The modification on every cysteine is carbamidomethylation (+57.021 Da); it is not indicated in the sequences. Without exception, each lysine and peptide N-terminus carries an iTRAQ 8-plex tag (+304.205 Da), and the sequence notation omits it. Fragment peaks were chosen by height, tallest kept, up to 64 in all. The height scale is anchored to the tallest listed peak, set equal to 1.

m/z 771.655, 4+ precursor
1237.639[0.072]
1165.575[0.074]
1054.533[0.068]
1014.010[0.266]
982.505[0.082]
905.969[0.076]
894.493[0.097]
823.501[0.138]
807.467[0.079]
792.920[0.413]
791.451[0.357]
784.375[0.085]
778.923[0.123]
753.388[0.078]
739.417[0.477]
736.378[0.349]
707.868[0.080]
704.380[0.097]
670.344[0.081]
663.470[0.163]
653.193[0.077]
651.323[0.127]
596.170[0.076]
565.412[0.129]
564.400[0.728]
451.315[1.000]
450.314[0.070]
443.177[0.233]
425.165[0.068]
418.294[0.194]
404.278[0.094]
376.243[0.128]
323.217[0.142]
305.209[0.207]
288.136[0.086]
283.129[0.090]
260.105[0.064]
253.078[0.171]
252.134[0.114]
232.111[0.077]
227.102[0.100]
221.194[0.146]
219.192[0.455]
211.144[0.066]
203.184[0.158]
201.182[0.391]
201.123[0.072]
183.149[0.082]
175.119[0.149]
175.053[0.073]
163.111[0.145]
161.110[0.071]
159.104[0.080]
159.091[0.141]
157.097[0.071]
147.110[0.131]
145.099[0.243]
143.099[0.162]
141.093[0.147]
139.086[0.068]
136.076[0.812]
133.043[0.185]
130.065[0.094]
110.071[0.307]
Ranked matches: {"LM[Oxidation]NLDQEHLGIPETDYACVIK": "secure"}
Chemical formula: C121[13C]14H219N33[15N]2O42S2
Monoisotopic mass: 3082.5929 Da
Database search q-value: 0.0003
Measured neutral mass: 3082.591 Da
Order not shown by the fragments: M2-H8, P12-E13, T14-D15, Y16-A17
Marked peaks:
mz,ion
451.315,y_1
136.076,imm(Y)
564.400,y_2
792.920,b_11^2+
736.378,b_10^2+
110.071,imm(H)
1014.010,b_15^2+
443.177,internal PETD
418.294,b_1
133.043,imm(C(cam))
663.470,y_3
823.501,y_4
651.323,b_8^2+
227.102,internal PE
183.149,internal IP-CO
707.868,b_9^2+
232.111,internal CV-CO
905.969,b_13^2+
1237.639,b_8-CH4SO
211.144,internal IP
260.105,internal CV

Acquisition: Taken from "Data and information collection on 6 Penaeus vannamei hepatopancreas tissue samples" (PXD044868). Sample: Penaeus vannamei. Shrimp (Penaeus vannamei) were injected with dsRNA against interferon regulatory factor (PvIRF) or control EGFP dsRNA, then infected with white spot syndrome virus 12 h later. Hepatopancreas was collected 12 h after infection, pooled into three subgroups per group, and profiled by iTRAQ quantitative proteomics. Cleavage enzyme: trypsin. Instrument for these spectra: Q Exactive HF.